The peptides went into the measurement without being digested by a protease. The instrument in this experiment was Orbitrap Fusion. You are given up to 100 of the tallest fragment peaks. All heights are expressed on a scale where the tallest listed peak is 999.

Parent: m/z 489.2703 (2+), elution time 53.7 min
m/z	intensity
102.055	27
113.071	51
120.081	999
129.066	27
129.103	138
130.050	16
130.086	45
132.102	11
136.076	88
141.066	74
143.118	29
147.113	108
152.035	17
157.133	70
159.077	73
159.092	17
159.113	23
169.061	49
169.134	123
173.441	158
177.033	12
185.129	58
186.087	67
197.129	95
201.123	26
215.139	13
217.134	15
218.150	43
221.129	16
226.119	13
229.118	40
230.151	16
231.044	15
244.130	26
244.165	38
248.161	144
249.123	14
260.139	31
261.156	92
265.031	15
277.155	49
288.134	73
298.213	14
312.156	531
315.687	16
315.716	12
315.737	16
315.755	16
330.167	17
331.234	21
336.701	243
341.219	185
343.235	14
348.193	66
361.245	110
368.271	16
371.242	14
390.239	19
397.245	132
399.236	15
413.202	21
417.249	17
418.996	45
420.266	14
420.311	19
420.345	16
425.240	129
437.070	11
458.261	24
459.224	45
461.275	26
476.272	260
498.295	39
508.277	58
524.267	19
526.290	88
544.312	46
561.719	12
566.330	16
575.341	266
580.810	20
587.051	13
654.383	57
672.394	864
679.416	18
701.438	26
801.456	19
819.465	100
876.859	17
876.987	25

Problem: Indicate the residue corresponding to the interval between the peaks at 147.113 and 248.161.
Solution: The interval measures 101.048 and matches threonine (T), residue mass 101.048.

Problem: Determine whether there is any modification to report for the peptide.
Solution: None to report.

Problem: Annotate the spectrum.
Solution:
F immonium 120.081
y1-H2O 129.103
y1-NH3 130.086
b2-H2O 141.066
y1 147.113
b2 159.077
PV-CO internal 169.134
PV internal 197.129
DL-CO internal 201.123
LT internal 215.139
TF-CO internal 221.129
DL internal 229.118
y2-H2O 230.151
y2 248.161
TF internal 249.123
b3-H2O 288.134
PVD internal 312.156
DLT internal 330.167
y6++ 336.701
y3-H2O 343.235
y3 361.245
PVDL internal 425.240
y4-H2O 458.261
FPVD internal 459.224
y4 476.272
PVDLT internal 526.290
y5 575.341
y6-H2O 654.383
y6 672.394
y7-H2O 801.456
y7 819.465

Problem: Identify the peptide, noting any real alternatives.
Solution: GTFPVDLTK - 99%